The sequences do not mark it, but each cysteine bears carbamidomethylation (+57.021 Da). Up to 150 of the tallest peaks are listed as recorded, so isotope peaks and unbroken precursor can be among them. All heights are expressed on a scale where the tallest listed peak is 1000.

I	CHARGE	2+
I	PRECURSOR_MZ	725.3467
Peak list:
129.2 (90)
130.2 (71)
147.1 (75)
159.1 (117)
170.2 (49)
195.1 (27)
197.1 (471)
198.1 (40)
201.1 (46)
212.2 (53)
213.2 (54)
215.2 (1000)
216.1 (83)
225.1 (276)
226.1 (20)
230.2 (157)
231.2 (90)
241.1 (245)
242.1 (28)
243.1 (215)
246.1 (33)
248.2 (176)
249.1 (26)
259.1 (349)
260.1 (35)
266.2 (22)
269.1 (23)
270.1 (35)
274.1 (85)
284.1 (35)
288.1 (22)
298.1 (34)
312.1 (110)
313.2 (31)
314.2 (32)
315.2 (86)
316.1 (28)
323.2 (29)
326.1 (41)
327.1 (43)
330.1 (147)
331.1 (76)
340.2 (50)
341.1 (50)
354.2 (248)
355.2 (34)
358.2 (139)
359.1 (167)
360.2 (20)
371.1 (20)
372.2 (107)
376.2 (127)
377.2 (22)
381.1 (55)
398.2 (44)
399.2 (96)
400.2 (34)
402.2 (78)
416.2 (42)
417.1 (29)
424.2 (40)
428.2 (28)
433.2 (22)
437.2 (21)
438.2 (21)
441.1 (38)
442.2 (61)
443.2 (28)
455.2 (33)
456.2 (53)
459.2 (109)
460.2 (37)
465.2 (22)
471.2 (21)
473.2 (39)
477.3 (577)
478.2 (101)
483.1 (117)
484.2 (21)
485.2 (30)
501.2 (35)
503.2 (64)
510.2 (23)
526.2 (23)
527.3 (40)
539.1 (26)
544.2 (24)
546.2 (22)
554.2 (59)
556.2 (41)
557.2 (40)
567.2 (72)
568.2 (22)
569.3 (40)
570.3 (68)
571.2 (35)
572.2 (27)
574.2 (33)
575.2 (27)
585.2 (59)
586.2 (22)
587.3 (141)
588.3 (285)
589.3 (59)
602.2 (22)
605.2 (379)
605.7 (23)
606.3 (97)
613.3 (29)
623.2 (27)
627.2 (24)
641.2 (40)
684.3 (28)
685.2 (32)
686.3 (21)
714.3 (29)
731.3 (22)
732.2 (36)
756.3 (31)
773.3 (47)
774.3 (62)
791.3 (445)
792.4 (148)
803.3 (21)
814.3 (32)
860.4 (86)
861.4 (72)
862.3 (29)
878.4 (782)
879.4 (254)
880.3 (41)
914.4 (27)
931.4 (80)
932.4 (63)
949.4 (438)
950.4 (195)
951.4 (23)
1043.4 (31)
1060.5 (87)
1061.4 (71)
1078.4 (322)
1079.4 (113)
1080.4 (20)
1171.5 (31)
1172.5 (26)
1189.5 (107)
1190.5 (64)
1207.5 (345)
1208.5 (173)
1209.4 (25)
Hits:
* EIEEASWQTQTK: very strong
Modified residues: none
Elemental formula: C62H96N16O24
Error: +0.4 ppm
Matched intensity: 62%
Bonds covered: 10 of 11
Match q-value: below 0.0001
Organism: Trichodesmium erythraeum
Neutral mass: 1448.679 Da
Stretches of unproven order: E1-I2
What each peak is: 147.1 y1, 248.2 y2, 376.2 y3, 477.3 y4, 605.2 y5, 791.3 y6, 878.4 y7, 949.4 y8, 1078.4 y9, 1207.5 y10, 243.1 b2, 372.2 b3, 501.2 b4, 230.2 y2-H2O, 358.2 y3-H2O, 359.1 y3-NH3, 459.2 y4-H2O, 587.3 y5-H2O, 588.3 y5-NH3, 773.3 y6-H2O, 774.3 y6-NH3, 860.4 y7-H2O, 931.4 y8-H2O, 1060.5 y9-H2O, 1189.5 y10-H2O, 225.1 b2-H2O, 354.2 b3-H2O, 483.1 b4-H2O, 554.2 b5-H2O, 641.2 b6-H2O, 215.2 a2, 473.2 a4, 544.2 a5, 159.1 immonium W, 355.2 b3-H2O M+1, 360.2 y3-NH3 M+1, 377.2 y3 M+1, 478.2 y4 M+1, 484.2 b4-H2O M+1, 589.3 y5-NH3 M+1, 792.4 y6 M+1, 879.4 y7 M+1, 950.4 y8 M+1, 1079.4 y9 M+1, 1208.5 y10 M+1

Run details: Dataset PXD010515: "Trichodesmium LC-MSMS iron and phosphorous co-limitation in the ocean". The sample comes from Trichodesmium erythraeum IMS101. Conditions of this sample: strain: IMS101. Protease: trypsin. The instrument was Orbitrap Fusion. Expect fragment mass errors of up to 0.5 m/z.